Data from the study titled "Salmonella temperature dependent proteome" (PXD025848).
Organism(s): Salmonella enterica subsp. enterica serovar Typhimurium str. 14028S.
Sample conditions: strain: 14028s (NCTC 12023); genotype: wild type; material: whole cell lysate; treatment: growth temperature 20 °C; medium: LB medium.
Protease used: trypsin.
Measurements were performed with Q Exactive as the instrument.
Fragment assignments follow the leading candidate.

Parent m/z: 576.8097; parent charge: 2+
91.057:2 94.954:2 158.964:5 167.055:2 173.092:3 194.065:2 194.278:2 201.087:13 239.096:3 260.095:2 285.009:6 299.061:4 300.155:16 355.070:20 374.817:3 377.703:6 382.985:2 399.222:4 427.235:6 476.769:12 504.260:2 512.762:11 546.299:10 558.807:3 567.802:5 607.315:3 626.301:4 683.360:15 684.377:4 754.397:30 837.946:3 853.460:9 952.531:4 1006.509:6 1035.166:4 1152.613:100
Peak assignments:
173.09: a2
201.09: b2
300.16: b3
377.70: y7++
399.22: b4
427.24: y8++
476.77: y9++
546.30: y5
567.80: precursor-H2O++
607.32: b6
683.36: y6
754.40: y7
853.46: y8
952.53: y9
1006.51: b10
1152.61: precursor
Candidate: AEVVAHGRGEK
How sure: 99%
Calculated mass: 1151.6047 Da
Error: +0.1 ppm
Share of listed intensity explained: 74%
Bonds covered: 6 of 10
Order taken from the database: A1-E2, G7-E10